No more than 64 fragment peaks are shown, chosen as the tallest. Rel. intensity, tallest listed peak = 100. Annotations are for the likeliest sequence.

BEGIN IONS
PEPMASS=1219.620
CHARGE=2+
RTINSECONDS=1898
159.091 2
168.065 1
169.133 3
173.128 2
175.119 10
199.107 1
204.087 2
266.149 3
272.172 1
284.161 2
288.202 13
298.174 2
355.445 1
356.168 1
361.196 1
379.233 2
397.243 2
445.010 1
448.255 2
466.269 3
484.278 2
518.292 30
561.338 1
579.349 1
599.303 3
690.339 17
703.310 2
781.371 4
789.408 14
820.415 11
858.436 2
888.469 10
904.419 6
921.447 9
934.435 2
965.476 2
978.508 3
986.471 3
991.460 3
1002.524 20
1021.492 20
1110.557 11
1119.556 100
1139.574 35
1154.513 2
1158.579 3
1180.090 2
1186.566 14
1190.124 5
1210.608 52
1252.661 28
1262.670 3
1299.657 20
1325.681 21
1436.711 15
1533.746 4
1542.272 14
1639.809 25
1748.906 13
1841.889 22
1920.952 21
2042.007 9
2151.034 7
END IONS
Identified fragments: {"y1": 175.119, "y2": 288.202, "y4": 518.292, "y6": 690.339, "y7": 789.408, "y8": 888.469, "y9": 1002.524, "y10": 1139.574, "y11": 1252.661, "y14": 1639.809, "y14^2": 820.415, "y16": 1841.889, "y16^2": 921.447, "y18": 2042.007, "y18^2": 1021.492, "y20^2": 1119.556, "b3": 298.174, "b4": 397.243, "b5": 484.278, "b11": 1186.566, "b12": 1299.657, "b13": 1436.711, "b16": 1748.906, "b18": 1920.952, "b20": 2151.034, "y20-H2O^2": 1110.557, "b4-H2O": 379.233, "b5-H2O": 466.269, "b6-H2O": 579.349, "b14-NH3": 1533.746, "a2": 173.128, "a11": 1158.579, "parent-H2O^2": 1210.608, "int PVS-H2O": 266.149, "int PVS": 284.161, "int PVSLSD": 599.303}
Interpretation: SLPVSLSDSHYLHNVVGDTEIR (99%)
Chemical formula: C106H168N30O36 | Calculated mass: 2437.2238 Da | Backbone bonds with an ion: 15 of 21 | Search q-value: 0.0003 | Stretches of unproven order: S1-L2, S7-D8, S9-Y11, G17-D18, T19-E20

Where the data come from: The biological source of the sample is Arabidopsis thaliana. Proteins were proteolysed with trypsin.